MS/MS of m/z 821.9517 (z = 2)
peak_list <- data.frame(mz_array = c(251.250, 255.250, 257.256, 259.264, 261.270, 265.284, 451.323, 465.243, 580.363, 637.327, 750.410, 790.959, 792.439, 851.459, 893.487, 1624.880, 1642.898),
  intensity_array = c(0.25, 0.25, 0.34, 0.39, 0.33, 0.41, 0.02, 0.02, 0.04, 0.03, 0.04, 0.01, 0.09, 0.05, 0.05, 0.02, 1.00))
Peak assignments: 451.323 is y(1), 465.243 is b(1), 580.363 is y(2), 637.327 is b(3), 750.410 is b(4), 792.439 is y(4), 851.459 is b(5), 893.487 is y(5), 1642.898 is parent
Sequences that fit:
1. (tmtpro)-C(cam)ATITPDEK(tmtpro) (prob. 90%)
PTMs: a TMTpro tag on the N-terminus, carbamidomethylation on C1 and a TMTpro tag on K9 | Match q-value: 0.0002

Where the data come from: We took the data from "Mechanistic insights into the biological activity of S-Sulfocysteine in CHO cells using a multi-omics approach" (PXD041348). Sample origin: Cricetulus griseus. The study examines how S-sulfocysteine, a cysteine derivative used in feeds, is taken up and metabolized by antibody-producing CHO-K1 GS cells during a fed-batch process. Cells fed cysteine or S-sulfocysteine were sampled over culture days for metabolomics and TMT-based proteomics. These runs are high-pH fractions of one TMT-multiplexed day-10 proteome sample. Cell pellets lysed in RIPA, reduced/alkylated, on-bead trypsin digestion (KingFisher), TMTpro 16plex labeling, mixed, high-pH reversed-phase fractionation; nanoLC on Aurora C18 column with timsTOF Pro in DDA-PASEF positive mode. The peptides result from digestion with trypsin. The data come from timsTOF Pro.